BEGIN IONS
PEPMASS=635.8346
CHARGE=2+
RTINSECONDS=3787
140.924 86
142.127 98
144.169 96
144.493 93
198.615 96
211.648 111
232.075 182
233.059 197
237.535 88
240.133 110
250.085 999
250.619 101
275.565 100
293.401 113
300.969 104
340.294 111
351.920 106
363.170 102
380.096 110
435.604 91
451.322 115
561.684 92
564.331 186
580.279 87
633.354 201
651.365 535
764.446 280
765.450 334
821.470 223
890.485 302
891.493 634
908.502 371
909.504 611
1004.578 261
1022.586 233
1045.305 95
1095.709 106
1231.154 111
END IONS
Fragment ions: 250.085 -> y2 +C[+57.0215]A | 363.170 -> y3 +L | 564.331 -> b3 +[+304.2071]-TSA | 651.365 -> b4 +S | 764.446 -> b5 +I | 821.470 -> b6 +G | 908.502 -> b7 +S | 232.075 -> y2-H2O | 633.354 -> b4-H2O | 890.485 -> b7-H2O
Potential peptides:
#1 [+304.2071]-TSASIGSLC[+57.0215]A - confident
PTMs: a TMTpro tag on the N-terminus and carbamidomethylation on C9 | Monoisotopic mass: 1269.6559 Da | Cleavages seen: 6 of 9 | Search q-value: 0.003 | Species: Mus musculus | Measured neutral mass: 1269.655 Da | Order not fixed by the main ion series: T1-A3, C9-A10

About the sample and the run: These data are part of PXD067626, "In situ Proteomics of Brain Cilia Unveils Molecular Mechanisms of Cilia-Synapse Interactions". The sample is from Mus musculus. Proteolysis: trypsin. Tandem mass spectra were obtained by HCD.